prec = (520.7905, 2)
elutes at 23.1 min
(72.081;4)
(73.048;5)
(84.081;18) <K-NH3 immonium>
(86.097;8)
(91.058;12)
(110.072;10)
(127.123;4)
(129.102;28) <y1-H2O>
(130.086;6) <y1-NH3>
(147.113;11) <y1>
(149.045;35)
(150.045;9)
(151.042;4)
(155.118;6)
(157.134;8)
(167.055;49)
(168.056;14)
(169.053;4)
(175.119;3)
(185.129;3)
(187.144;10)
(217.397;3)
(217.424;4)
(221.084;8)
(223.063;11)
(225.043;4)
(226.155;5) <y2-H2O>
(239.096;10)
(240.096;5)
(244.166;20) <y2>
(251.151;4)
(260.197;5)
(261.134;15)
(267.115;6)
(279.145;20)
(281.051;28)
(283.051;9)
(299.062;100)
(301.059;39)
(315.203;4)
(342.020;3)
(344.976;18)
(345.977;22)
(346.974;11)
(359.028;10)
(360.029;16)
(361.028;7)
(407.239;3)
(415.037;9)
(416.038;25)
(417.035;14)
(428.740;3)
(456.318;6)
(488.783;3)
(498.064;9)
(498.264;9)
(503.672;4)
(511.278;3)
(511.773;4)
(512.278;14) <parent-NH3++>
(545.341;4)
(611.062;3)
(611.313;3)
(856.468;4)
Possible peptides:
- KGPEEKQPK (confidence 90%)
Precursor mass error: +0.2 ppm | Bond coverage: 2 of 8 | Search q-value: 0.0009 | Protein match: PC4 and SFRS1-interacting protein (Psip1, Q99JF8) | Position in protein: 219-227 | Taxon: Mus musculus | Precursor neutral mass: 1039.566 Da

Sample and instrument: Sample origin: Mus musculus. Conditions of this sample: strain: NRAS-mutated mouse melanoma cells; material: cultured melanoma cells; medium: HAM F-12 with 10% fetal bovine serum; extract: anti-ARAF immunoprecipitation, on-bead tryptic digest. The proteins had been digested by trypsin. Instrument: Q Exactive HF-X, HCD.